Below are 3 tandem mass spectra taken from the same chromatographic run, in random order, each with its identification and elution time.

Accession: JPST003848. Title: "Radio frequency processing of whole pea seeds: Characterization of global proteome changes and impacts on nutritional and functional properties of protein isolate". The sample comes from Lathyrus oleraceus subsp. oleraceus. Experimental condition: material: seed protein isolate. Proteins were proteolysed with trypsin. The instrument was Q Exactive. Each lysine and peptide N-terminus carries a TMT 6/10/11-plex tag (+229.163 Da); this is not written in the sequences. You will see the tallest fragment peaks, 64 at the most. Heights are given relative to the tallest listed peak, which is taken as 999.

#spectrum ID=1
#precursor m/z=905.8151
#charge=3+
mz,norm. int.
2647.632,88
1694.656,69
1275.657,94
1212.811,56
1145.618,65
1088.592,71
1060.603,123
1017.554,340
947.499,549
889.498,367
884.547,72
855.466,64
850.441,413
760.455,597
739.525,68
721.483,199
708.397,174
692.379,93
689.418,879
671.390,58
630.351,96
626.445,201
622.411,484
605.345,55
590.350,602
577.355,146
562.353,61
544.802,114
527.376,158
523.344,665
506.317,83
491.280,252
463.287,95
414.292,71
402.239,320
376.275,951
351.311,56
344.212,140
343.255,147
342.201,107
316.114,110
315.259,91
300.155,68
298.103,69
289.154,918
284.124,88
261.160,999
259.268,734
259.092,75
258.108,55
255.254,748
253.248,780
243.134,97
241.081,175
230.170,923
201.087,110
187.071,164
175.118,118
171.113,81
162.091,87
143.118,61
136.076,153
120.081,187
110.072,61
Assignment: NFVVAEQAGEEEGLEYVVFK
Conf.: almost certain
Fragment assignments: 120.08 = immonium F, 136.08 = immonium Y, 230.17 = intact tag, 258.11 = internal-AGE, 298.10 = internal-GEE-H2O, 300.16 = internal-VAE, 316.11 = internal-GEE, 344.21 = b1, 376.28 = y1, 463.29 = a2, 491.28 = b2, 506.32 = y2-NH3, 523.34 = y2, 562.35 = a3, 590.35 = b3, 622.41 = y3, 689.42 = b4, 721.48 = y4, 760.46 = b5, 884.55 = y5, 889.50 = b6, 1017.55 = b7, 1060.60 = a8, 1088.59 = b8, 1145.62 = b9
Retention time: 80.8 min

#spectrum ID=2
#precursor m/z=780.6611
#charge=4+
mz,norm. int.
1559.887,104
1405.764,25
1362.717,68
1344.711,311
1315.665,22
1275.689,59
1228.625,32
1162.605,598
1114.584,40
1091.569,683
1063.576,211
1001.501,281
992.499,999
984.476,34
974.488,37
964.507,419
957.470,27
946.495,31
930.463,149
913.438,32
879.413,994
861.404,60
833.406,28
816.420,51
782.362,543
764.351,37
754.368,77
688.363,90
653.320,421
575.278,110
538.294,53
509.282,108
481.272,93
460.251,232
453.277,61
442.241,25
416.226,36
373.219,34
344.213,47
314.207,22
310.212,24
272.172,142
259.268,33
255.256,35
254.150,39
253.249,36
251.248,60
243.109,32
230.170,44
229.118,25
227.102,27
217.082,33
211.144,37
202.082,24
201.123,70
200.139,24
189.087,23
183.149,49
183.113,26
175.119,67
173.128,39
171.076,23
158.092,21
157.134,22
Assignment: NHGDEPLVAISLLDTSNIANQLDSTPR
Conf.: almost certain
Fragment assignments: 158.09 = y1-NH3, 171.08 = internal-TS-H2O, 173.13 = internal-IS-CO, 175.12 = y1, 183.11 = internal-IS-H2O, 183.15 = internal-PL-CO, 189.09 = internal-TS, 201.12 = internal-IS, 202.08 = internal-SN, 211.14 = internal-PL, 217.08 = internal-DT, 227.10 = internal-EP, 229.12 = internal-LD, 230.17 = intact tag, 243.11 = internal-NQ, 272.17 = y2, 310.21 = internal-PLV, 314.21 = internal-ISL, 344.21 = b1, 373.22 = y3, 442.24 = y4-H2O, 453.28 = a2, 460.25 = y4, 481.27 = b2, 538.29 = b3, 575.28 = y5, 653.32 = b4, 688.36 = y6, 754.37 = a5, 764.35 = b5-H2O, 782.36 = b5, 816.42 = y7, 861.40 = b6-H2O, 879.41 = b6, 913.44 = y8-NH3, 930.46 = y8, 946.50 = b16++, 964.51 = a7, 974.49 = b7-H2O, 984.48 = y9-NH3, 992.50 = b7, 1001.50 = y9, 1063.58 = a8, 1091.57 = b8, 1114.58 = y10, 1162.61 = b9, 1228.63 = y11, 1275.69 = b10, 1315.67 = y12, 1344.71 = b11-H2O, 1362.72 = b11
Retention time: 78.8 min

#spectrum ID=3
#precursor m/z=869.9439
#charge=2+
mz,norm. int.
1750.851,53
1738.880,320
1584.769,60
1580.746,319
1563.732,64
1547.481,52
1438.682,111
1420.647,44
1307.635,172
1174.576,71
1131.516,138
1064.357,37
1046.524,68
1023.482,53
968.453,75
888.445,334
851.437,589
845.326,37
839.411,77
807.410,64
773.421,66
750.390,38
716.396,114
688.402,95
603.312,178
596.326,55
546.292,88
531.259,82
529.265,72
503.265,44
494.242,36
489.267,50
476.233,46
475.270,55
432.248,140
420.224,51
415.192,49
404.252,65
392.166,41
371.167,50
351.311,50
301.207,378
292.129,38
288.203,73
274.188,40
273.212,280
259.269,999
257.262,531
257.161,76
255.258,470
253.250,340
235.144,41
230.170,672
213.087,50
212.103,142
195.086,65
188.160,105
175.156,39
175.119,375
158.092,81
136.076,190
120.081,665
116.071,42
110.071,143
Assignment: AMGGGIGN[Deamidated]TGQQYVR
Conf.: almost certain
Fragment assignments: 136.08 = immonium Y, 158.09 = y1-NH3, 175.12 = y1, 230.17 = intact tag, 257.16 = y2-NH3, 273.21 = a1, 274.19 = y2, 301.21 = b1, 404.25 = a2, 415.19 = internal-TGQQ, 420.22 = y3-NH3, 432.25 = b2, 489.27 = b3, 546.29 = b4, 603.31 = b5, 688.40 = a6, 716.40 = b6, 750.39 = y6, 773.42 = b7, 851.44 = y7, 888.45 = b8, 1023.48 = y9, 1046.52 = b10, 1174.58 = b11, 1307.64 = y13, 1438.68 = y14, 1738.88 = prec
Retention time: 41.9 min